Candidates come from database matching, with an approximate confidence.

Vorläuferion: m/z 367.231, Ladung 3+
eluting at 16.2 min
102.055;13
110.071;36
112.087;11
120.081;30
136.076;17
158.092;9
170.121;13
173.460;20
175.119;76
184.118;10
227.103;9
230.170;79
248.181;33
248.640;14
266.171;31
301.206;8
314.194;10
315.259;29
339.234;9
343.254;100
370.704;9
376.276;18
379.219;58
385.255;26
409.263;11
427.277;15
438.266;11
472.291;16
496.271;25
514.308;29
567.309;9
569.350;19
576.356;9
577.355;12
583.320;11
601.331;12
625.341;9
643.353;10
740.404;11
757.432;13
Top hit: (tmt)-LPESLRR
Posterior probability: 60%
Not ruled out: (tmt)-IPESLRR, 30%
Neutral mass: 1098.671 Da
Fragment assignments, taking the likeliest candidate:
* 102.055 = imm. E
* 112.087 = imm. R-17
* 158.092 = y1-17
* 175.119 = y1
* 227.103 = int. PE
* 230.170 = cleaved tag
* 266.171 = y4^2
* 314.194 = y2-17
* 315.259 = a1
* 343.254 = b1
* 370.704 = y6-17^2
* 379.219 = y6^2
* 427.277 = y3-17
* 514.308 = y4-17
* 569.350 = b3
* 583.320 = int. PESLR
* 643.353 = y5-17
* 740.404 = y6-17
* 757.432 = y6

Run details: Derived from Homo sapiens. Sample details: material: sperm from semen; clinical group: normal. Cleaved with trypsin. Fragmentation: HCD; instrument: Orbitrap Fusion.